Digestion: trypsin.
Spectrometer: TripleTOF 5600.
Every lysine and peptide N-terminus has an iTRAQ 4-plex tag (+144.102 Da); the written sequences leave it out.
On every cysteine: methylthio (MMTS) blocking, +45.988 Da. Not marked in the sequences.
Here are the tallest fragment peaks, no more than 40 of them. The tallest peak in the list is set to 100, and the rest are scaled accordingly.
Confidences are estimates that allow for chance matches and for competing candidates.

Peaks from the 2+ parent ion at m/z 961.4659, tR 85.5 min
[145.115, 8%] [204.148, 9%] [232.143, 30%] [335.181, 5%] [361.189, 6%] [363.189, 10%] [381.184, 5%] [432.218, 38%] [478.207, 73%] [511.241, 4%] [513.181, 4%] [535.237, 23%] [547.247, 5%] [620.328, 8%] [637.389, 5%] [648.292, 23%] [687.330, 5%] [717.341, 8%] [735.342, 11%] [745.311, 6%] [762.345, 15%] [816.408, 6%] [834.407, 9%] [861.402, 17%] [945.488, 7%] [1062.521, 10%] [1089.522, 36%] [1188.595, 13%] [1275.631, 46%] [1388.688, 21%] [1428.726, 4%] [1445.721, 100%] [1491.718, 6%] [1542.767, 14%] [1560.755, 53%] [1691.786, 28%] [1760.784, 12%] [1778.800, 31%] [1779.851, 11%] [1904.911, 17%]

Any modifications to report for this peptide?
No modification to report.

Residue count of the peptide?
The peptide is 17 residues long.

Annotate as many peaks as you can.
204.148: a1, 232.143: b1, 335.181: a2, 361.189: y3, 432.218: y4, 547.247: y5, 648.292: y6, 717.341: b6-NH3, 745.311: y7-NH3, 762.345: y7, 816.408: b7-NH3, 861.402: y8, 1089.522: y10, 1188.595: y11, 1275.631: y12, 1388.688: y13, 1445.721: y14, 1542.767: y15-NH3

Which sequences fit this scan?
SMNGLSVEVVNTDAEGR, probability 0.99

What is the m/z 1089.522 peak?
mz=1089.522; ion=y10; description=the last 10 residues (EVVNTDAEGR), charge 1+

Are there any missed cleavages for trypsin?
Missed cleavages: none.